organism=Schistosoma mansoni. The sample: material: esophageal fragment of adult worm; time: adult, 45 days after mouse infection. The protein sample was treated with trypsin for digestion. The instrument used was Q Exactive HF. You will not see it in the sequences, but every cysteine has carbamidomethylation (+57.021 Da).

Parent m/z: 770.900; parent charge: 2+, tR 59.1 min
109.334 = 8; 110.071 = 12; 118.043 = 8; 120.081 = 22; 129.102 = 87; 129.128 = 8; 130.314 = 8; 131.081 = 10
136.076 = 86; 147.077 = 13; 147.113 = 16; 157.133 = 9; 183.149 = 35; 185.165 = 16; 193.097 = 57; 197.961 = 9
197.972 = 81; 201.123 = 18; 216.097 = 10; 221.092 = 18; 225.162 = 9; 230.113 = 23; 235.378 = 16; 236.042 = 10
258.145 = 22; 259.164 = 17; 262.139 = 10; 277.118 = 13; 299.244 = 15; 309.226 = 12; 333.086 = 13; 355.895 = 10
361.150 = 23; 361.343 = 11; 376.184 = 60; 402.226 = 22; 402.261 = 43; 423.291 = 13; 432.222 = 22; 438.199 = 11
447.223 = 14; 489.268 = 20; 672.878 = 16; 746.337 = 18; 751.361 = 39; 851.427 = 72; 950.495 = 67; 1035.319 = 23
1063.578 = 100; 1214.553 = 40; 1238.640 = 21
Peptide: GYTGVIVFNTINDK [0.99]
Monoisotopic mass: 1539.7933 Da
Backbone bonds with an ion: 8 of 13
Source protein: Putative zinc finger protein (A0A3Q0KKX1)
Position in protein: 116-129
Peak assignments: imm(F) at 120.081; y(1)-H2O at 129.102; imm(Y) at 136.076; y(1) at 147.113; a(2) at 193.097; internal-NT at 216.097; b(2) at 221.092; internal-TGV at 258.145; y(2) at 262.139; b(4)-H2O at 361.150; y(3) at 376.184; y(4) at 489.268; y(7) at 851.427; y(8) at 950.495; y(9) at 1063.578